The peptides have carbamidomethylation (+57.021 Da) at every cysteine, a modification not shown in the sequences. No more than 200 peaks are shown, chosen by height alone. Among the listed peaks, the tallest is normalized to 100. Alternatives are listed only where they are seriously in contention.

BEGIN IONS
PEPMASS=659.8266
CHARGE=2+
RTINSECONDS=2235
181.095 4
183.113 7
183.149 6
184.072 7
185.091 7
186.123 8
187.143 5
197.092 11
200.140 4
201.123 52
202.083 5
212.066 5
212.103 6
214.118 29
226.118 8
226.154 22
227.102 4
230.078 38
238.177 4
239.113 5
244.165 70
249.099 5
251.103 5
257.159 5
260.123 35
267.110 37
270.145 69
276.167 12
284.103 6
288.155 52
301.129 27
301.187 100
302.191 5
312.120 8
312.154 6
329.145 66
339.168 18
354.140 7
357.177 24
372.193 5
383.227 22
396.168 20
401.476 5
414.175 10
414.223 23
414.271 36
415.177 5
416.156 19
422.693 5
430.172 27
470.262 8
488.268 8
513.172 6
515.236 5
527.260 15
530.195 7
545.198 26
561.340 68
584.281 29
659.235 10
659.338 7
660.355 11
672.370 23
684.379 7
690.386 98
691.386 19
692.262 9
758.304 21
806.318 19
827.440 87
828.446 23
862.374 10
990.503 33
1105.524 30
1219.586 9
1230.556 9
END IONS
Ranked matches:
1. VNDYHEFLGPK	0.99
Modifications: none | Formula: C61H87N15O18 | Theoretical neutral mass: 1317.6354 Da | Share of listed intensity explained: 66% | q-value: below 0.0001 | Protein match: Letm1 RBD domain-containing protein (LMXM_21_1555, E9AVE2) | Location: 292-302 | Species: Leishmania mexicana | Precursor neutral mass: 1317.639 Da | Residues the ladder does not order: P10-K11
Explained peaks:
- 301.19: y3
- 690.39: y6
- 827.44: y7
- 244.17: y2
- 561.34: y5
- 329.15: b3
- 230.08: int ND
- 267.11: int HE
- 414.27: y4
- 990.50: y8
- 1105.52: y9
- 214.12: b2
- 430.17: int YHE
- 301.13: int YH
- 545.20: int DYHE
- 672.37: y6-H2O
- 828.45: y7 isotope
- 414.22: y7++
- 226.15: y2-H2O
- 758.30: b6
- 396.17: int HEF-H2O
- 691.39: y6 isotope
- 416.16: int DYH
- 527.26: int HEFL
- 197.09: b2-NH3
- 414.18: int HEF
- 1219.59: y10
- 312.12: b3-NH3
- 186.12: a2
- 530.20: int NDYH
- 302.19: y3 isotope
- 415.18: int HEF isotope
- 202.08: int ND-CO
- 239.11: int HE-CO
- 249.10: int HE-H2O

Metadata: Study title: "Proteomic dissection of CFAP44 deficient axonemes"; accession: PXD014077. Sample: Leishmania mexicana MHOM/GT/2001/U1103. Sample conditions: strain: MHOM/GT/2001/U1103 Cas9 T7; material: flagellar skeletons (axonemes) of promastigotes; genotype: parental (Cas9 T7); extract: detergent- and salt-insoluble flagellar skeleton fraction. Proteins were subjected to digestion with trypsin. MS instrument: Q Exactive | fragmentation: HCD.